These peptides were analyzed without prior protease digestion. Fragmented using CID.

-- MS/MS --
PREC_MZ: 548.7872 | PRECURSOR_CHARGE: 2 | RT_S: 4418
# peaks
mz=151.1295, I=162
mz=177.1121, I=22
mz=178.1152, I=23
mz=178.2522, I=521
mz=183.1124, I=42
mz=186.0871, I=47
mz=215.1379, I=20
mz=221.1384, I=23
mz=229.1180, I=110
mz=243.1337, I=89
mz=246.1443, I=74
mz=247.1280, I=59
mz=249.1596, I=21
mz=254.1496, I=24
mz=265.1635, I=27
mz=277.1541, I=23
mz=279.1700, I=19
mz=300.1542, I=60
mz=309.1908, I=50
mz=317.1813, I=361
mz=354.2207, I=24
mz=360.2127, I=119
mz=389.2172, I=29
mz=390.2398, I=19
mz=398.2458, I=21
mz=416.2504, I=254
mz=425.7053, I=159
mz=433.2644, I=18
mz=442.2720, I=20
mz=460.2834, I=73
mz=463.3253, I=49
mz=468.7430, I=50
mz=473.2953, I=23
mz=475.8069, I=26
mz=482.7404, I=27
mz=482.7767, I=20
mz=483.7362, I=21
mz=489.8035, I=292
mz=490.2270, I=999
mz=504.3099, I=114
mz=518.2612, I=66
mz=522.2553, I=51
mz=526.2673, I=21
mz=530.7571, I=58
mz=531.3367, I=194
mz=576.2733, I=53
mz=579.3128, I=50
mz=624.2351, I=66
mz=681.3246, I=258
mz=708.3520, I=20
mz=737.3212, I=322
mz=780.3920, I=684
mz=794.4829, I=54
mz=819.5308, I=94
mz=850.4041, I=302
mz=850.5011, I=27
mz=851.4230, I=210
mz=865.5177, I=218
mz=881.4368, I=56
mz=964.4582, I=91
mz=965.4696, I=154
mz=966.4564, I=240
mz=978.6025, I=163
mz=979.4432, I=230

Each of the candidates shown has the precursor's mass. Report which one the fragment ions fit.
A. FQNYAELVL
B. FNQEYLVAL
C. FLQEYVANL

C, that is, FLQEYVANL. Matched b and y ions by option: 2 for A, 1 for B and 11 for C.

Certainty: 99%
Peak assignments:
229.1180  y2-NH3
246.1443  y2
300.1542  y3-NH3
317.1813  y3
389.2172  b3
416.2504  y4
518.2612  b4
579.3128  y5
681.3246  b5
708.3520  y6
780.3920  b6
851.4230  b7
965.4696  b8